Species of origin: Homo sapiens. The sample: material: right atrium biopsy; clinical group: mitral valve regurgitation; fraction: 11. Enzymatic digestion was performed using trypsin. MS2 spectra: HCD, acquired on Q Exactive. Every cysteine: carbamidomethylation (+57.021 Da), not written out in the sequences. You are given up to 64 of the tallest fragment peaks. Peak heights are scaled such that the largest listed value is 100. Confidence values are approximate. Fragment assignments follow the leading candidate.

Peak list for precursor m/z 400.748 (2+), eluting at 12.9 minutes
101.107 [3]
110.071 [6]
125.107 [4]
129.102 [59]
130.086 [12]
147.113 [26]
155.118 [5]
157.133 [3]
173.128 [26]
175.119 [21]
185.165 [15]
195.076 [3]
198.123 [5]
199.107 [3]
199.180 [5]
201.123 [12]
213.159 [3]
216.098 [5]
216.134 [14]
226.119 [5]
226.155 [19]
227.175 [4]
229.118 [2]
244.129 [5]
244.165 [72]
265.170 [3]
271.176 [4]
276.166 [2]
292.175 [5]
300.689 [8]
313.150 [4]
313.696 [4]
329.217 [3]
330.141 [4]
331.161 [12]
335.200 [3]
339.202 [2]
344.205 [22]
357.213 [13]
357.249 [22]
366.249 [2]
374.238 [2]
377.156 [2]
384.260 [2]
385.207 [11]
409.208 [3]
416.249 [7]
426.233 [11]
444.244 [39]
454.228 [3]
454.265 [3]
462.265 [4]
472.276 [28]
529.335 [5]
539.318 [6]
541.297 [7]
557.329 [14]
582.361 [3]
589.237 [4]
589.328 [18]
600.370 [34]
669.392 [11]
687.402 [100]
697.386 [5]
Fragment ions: y1 +K = 147.113, y2 +P = 244.165, y3 +L = 357.249, y4 +D = 472.276, y5 +K = 600.370, y5^2+ = 300.689, y6 +S = 687.402, y6^2+ = 344.205, b2 +LS = 201.123, b3 +K = 329.217, b4 +D = 444.244, b5 +L = 557.329, y1-H2O = 129.102, y1-NH3 = 130.086, y2-H2O = 226.155, y4-H2O = 454.265, y5-H2O = 582.361, y5-NH3^2+ = 292.175, y6-H2O = 669.392, y6-H2O^2+ = 335.200, b4-H2O = 426.233, b5-H2O = 539.318, a2 = 173.128, a4 = 416.249, a5 = 529.335, internal SK-H2O = 198.123, internal SK = 216.134, internal DL = 229.118, internal KD = 244.129, internal SKD-H2O = 313.150, internal SKD = 331.161, internal KDL = 357.213, immonium K = 101.107
Possible sequences:
1. LSKDLPK, 0.99
Theoretical neutral mass: 799.4804 Da
Matched intensity: 79%
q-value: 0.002
Protein match: Cytochrome b-c1 complex subunit 1, mitochondrial (UQCRC1, P31930)
Protein's organism: Homo sapiens
Observed mass: 799.481 Da